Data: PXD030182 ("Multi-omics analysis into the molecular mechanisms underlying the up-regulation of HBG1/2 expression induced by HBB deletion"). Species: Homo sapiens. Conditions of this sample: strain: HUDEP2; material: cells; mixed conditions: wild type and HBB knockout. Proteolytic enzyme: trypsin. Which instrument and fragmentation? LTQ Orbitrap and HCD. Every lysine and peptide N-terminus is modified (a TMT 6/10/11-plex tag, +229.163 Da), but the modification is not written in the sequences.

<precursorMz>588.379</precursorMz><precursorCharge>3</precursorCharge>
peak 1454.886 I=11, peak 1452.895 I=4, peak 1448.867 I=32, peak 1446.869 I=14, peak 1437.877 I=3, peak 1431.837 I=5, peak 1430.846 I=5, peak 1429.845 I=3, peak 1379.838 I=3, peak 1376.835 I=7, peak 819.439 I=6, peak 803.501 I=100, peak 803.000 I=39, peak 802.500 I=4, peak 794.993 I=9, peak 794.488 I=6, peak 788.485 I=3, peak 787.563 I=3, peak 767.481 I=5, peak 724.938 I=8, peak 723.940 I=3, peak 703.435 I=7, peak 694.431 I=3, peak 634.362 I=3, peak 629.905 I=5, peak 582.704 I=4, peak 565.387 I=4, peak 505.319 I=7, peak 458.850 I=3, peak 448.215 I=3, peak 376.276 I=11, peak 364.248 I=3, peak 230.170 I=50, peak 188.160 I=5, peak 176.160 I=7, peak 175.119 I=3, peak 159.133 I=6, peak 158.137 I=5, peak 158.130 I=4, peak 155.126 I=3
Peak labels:
m/z 376.276: y1 +K
m/z 505.319: y2 +E
m/z 634.362: y3 +E
m/z 819.439: y5 +GQ
m/z 565.387: b4^2
m/z 629.905: b5^2 +E
m/z 694.431: b6^2 +E
m/z 582.704: p-NH3^3
m/z 230.170: tag ion
ID: KKGQEEK
Estimated probability: 0.90
Competing matches: none found
Molecular formula: C67[13C]16H143N15[15N]4O21; Calculated monoisotopic mass: 1762.1124 Da; Bonds covered: 4 of 6; Protein's organism: Homo sapiens; Neutral mass: 1762.115 Da